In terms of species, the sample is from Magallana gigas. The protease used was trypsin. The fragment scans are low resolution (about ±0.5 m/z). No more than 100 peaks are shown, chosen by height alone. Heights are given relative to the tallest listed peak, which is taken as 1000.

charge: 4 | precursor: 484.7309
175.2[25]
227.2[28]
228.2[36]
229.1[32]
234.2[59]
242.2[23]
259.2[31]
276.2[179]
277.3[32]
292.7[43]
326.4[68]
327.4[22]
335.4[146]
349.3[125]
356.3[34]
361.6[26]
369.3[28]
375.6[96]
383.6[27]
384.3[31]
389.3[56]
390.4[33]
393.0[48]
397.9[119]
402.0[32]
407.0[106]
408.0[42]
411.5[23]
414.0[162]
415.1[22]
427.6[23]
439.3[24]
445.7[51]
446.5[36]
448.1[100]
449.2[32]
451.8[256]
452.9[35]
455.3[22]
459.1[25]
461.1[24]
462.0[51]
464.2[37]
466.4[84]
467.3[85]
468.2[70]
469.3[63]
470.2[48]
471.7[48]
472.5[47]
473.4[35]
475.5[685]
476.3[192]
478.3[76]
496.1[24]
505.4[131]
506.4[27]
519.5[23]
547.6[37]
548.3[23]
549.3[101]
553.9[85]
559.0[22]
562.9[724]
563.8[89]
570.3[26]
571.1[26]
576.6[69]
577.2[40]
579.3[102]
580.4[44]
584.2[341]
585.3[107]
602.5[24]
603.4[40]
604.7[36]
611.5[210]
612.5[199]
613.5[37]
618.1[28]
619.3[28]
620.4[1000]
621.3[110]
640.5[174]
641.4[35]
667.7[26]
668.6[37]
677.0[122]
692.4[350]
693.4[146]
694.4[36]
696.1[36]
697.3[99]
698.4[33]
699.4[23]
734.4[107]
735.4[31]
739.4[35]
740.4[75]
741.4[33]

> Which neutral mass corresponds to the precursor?
1934.894 Da, the result of (m/z minus 1.00728) times 4.

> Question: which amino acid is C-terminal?
Lysine (K).

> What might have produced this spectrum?
AHFLDLDDDDDKFNKK [99%]

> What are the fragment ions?
* 620.4 = y10++
* 562.9 = y9++
* 584.2 = b5+
* 451.8 = y11+++
* 414.0 = y10+++
* 505.4 = y8++
* 349.3 = b6++
* 677.0 = y11++
* 734.4 = y12++
* 585.3 = b5+ isotope
* 407.0 = b7++
* 579.3 = b10++
* 697.3 = b6+
* 375.6 = y9+++
* 389.3 = y3+
* 698.4 = b6+ isotope

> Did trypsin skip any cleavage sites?
2, C-terminal to K12 and K15.

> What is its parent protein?
Anoctamin (CGI_10003562, K1PYR2), residues 319 to 334; number of other genes with the same peptide: 2.

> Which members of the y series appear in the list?
y3, y8, y9, y10, y11 and y12.

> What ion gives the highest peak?
m/z 620.4, ion y10++, the last 10 residues (DDDDDKFNKK), charge 2+.